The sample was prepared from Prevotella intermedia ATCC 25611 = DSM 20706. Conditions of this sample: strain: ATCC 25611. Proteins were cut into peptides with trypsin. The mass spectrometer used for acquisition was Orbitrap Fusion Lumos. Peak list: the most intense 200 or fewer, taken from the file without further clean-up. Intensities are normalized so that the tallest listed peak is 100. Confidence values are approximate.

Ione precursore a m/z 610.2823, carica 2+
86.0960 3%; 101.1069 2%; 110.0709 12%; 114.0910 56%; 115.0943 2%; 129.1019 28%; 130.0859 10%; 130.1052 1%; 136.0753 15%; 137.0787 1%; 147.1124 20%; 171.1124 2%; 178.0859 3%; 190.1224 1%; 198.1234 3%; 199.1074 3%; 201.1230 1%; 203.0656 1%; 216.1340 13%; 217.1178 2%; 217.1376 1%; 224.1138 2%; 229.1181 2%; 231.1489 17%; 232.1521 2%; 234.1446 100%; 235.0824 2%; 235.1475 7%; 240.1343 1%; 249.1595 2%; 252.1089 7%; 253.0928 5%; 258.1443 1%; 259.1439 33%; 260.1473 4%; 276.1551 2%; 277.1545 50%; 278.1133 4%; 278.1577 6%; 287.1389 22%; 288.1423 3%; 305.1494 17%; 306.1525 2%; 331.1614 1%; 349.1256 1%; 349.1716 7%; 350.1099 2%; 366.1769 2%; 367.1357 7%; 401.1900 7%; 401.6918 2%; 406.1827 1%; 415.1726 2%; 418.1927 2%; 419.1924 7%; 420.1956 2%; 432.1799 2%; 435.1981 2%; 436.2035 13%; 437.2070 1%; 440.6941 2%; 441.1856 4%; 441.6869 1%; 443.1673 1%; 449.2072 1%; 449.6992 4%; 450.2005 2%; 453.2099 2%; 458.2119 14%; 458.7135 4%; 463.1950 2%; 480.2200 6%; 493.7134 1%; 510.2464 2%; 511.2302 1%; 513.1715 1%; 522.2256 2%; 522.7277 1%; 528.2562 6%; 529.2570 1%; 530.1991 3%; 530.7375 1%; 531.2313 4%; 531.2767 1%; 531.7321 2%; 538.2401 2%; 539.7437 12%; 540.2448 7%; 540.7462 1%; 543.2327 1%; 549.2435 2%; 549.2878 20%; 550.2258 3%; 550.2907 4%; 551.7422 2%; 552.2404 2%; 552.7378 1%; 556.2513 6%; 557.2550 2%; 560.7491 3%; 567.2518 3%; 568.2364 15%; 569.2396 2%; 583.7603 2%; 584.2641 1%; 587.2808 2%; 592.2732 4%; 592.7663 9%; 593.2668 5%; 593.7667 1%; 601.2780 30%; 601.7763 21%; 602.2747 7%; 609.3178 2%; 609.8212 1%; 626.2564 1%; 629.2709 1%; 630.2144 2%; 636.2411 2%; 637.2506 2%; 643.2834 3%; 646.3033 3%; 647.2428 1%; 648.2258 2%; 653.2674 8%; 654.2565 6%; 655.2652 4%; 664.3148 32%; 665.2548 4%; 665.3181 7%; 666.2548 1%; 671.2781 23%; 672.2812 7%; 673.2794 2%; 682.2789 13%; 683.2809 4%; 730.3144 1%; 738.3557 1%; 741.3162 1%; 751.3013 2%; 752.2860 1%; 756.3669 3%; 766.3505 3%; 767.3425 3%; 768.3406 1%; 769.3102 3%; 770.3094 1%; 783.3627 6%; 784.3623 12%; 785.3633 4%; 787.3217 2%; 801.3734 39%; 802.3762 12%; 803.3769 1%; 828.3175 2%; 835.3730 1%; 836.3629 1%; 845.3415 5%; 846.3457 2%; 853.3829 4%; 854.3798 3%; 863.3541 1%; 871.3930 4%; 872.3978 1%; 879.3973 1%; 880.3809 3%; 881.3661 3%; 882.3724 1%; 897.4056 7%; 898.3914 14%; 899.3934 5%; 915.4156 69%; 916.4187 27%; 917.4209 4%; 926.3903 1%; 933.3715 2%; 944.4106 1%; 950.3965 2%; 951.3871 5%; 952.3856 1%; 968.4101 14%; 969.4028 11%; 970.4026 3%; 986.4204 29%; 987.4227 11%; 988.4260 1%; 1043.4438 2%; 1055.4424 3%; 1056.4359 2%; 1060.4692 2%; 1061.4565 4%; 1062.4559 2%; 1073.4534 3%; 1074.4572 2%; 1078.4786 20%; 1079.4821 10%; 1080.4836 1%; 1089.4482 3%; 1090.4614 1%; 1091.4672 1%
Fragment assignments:
  86.0960 immonium L/I
  101.1069 immonium K
  110.0709 immonium H
  114.0910 a(1)
  115.0943 a(1) iso1
  129.1019 y(1)-H2O
  130.0859 y(1)-NH3
  130.1052 y(1)-H2O iso1
  136.0753 immonium Y
  137.0787 immonium Y iso1
  147.1124 y(1)
  201.1230 internal-LS
  203.0656 internal-SD
  216.1340 y(2)-H2O
  217.1178 y(2)-NH3
  217.1376 y(2)-H2O iso1
  224.1138 internal-NH-CO
  229.1181 internal-DL
  234.1446 y(2)
  235.1475 y(2) iso1
  252.1089 internal-NH
  253.0928 internal-HD
  277.1545 a(2)
  278.1133 internal-YN
  278.1577 a(2) iso1
  287.1389 b(2)-H2O
  288.1423 b(2)-H2O iso1
  305.1494 b(2)
  306.1525 b(2) iso1
  331.1614 y(3)-H2O
  349.1716 y(3)
  366.1769 internal-HDL
  367.1357 internal-NHD
  401.1900 y(7)^2
  401.6918 y(7)^2 iso1
  415.1726 internal-YNH
  418.1927 y(4)-H2O
  419.1924 b(3)
  420.1956 b(3) iso1
  436.2035 y(4)
  437.2070 y(4) iso1
  449.2072 y(8)-H2O^2
  449.6992 y(8)-NH3^2
  450.2005 y(8)-NH3^2 iso1
  453.2099 internal-HDLS
  458.2119 y(8)^2
  458.7135 y(8)^2 iso1
  480.2200 internal-NHDL
  493.7134 b(8)^2
  528.2562 a(4)
  529.2570 a(4) iso1
  530.1991 internal-YNHD
  530.7375 y(9)-H2O^2
  531.2313 y(9)-NH3^2
  531.2767 y(5)-H2O
  531.7321 y(9)-NH3^2 iso1
  538.2401 b(4)-H2O
  539.7437 y(9)^2
  540.2448 y(9)^2 iso1
  540.7462 y(9)^2 iso2
  549.2878 y(5)
  550.2907 y(5) iso1
  556.2513 b(4)
  557.2550 b(4) iso1
  601.2780 prec-H2O^2
  601.7763 prec-H2O^2 iso1
  602.2747 prec-H2O^2 iso2
  643.2834 a(5)
  646.3033 y(6)-H2O
  653.2674 b(5)-H2O
  654.2565 b(5)-NH3
  655.2652 b(5)-NH3 iso1
  664.3148 y(6)
  665.3181 y(6) iso1
  671.2781 b(5)
  672.2812 b(5) iso1
  673.2794 b(5) iso2
  756.3669 a(6)
  766.3505 b(6)-H2O
  767.3425 b(6)-NH3
  768.3406 b(6)-NH3 iso1
  783.3627 y(7)-H2O
  784.3623 b(6)
  785.3633 b(6) iso1
  801.3734 y(7)
  802.3762 y(7) iso1
  803.3769 y(7) iso2
  853.3829 b(7)-H2O
  854.3798 b(7)-H2O iso1
  871.3930 b(7)
  872.3978 b(7) iso1
  897.4056 y(8)-H2O
  898.3914 y(8)-NH3
  899.3934 y(8)-NH3 iso1
  915.4156 y(8)
  916.4187 y(8) iso1
  917.4209 y(8) iso2
  968.4101 b(8)-H2O
  986.4204 b(8)
  987.4227 b(8) iso1
  988.4260 b(8) iso2
  1055.4424 b(9)-H2O
  1060.4692 y(9)-H2O
  1061.4565 y(9)-NH3
  1062.4559 y(9)-NH3 iso1
  1073.4534 b(9)
  1074.4572 b(9) iso1
  1078.4786 y(9)
  1079.4821 y(9) iso1
  1080.4836 y(9) iso2
Ranked matches: {"[+42.0106]-VYNHDLSDSK": "85%"}
Theoretical neutral mass: 1218.5517 Da | Share of listed intensity explained: 80%